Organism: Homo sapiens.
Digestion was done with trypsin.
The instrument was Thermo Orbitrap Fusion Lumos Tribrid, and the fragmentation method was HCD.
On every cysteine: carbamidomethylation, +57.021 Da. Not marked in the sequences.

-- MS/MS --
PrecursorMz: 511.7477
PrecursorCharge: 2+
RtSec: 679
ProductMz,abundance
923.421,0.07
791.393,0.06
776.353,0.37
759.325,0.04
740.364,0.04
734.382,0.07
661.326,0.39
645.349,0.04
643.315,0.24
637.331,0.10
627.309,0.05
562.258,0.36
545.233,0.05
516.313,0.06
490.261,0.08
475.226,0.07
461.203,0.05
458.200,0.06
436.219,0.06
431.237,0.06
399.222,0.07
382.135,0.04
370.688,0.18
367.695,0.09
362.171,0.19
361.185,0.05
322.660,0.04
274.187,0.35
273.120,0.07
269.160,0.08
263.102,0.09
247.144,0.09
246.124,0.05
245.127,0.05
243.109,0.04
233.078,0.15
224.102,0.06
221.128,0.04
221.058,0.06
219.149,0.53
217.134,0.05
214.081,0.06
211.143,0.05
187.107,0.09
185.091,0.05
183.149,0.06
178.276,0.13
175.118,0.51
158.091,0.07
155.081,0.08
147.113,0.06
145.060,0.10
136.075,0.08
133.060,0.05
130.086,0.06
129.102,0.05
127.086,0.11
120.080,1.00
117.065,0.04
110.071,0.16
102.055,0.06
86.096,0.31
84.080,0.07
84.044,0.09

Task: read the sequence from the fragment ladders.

The precursor has m/z 511.7477 and charge 2+, which gives a neutral mass of 1021.481 Da.

The y ladder begins at 19.018 (water plus a proton) and is read from the C-terminus:
y1 175.118: +156.100 = R
y ion 361.185: +186.067 = tentatively W, or A + D, or E + G, order unknown
y ion 475.226: +114.041 = N
y ion 562.258: +87.032 = S
y ion 661.326: +99.068 = V
y ion 776.353: +115.027 = D
y ion 923.421: +147.068 = F
What remains between the final y ion and the whole peptide (MH+)? 99.07 = V

b series, N-terminal end first, starting from the mass of a proton (1.007):
b2 247.144: +246.137 = tentatively F + V, order unknown
b3 362.171: +115.027 = D

Partial sequence: VFDVSN<gap 186.067>R.

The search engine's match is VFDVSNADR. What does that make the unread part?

186.067 = AD (calculated 186.064)
The peptide's calculated mass is 1021.483 Da.

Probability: 0.99
Fragment ions: y_1+ 175.118 | y_3+ 361.185 | y_4+ 475.226 | y_5+ 562.258 | y_6+ 661.326 | y_7+ 776.353 | y_8+ 923.421 | b_2+ 247.144 | b_3+ 362.171 | y_1-NH3+ 158.091 | y_2-NH3+ 273.120 | y_4-NH3+ 458.200 | y_5-NH3+ 545.233 | y_6-H2O+ 643.315 | y_7-NH3+ 759.325 | a_2+ 219.149 | int VS 187.107 | int FD 263.102 | immonium F 120.080